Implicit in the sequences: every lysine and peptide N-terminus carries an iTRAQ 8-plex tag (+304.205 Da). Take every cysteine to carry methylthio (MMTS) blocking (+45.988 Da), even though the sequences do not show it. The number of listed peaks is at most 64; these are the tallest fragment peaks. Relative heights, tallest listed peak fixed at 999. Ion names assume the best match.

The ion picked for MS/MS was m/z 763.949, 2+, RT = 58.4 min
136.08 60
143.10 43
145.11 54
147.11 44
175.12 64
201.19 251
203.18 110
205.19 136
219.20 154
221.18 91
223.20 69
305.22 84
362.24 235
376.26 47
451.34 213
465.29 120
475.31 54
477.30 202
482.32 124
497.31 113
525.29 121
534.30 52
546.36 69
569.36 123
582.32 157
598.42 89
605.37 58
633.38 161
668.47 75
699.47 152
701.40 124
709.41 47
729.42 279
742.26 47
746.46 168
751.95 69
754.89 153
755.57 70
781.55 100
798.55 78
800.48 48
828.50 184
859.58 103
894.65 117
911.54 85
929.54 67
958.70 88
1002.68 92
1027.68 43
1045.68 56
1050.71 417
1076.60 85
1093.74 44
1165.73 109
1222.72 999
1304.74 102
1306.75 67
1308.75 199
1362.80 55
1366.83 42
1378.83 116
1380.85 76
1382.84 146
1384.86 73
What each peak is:
136.08: imm. Y
362.24: b(1)
451.34: y(1)
497.31: a(2)
525.29: b(2)
582.32: b(3)
598.42: y(2)
699.47: y(3)
701.40: a(4)
729.42: b(4)
754.89: p-H2O 2+
781.55: y(4)-NH3
798.55: y(4)
800.48: a(5)
828.50: b(5)
911.54: b(6)-H2O
929.54: b(6)
1002.68: y(6)
1076.60: b(7)
1165.73: y(7)
Best hit: GYGFVTFK, probability 0.90
PTMs: only the fixed ones | Calculated mass: 1525.8754 Da | Bond coverage: 7 of 7 | Neutral mass: 1525.883 Da

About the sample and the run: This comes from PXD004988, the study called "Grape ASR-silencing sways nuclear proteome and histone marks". Species of origin: Vitis vinifera. Nuclei isolated; sequential NaCl, H2SO4 and SDS nuclear protein extraction; trypsin digestion; iTRAQ 8-plex labelling; SCX fractionation into 8 master fractions; nano-LC C18 on LTQ-Orbitrap Velos with CID and HCD data-dependent acquisition. Recorded for this sample: strain: 41B embryogenic cell line; material: nuclei of embryogenic suspension cells; medium: half-strength MS medium with glycerol, maltose and naphthoxyacetic acid; extract: NaCl fraction (nucleosolic proteins); itraq mix: wild type (4 channels) and VvMSA-RNAi (4 channels). The protein sample was treated with trypsin for digestion. Measured on LTQ Orbitrap Velos. Fragments were measured at unit resolution, so match them within 0.5 m/z.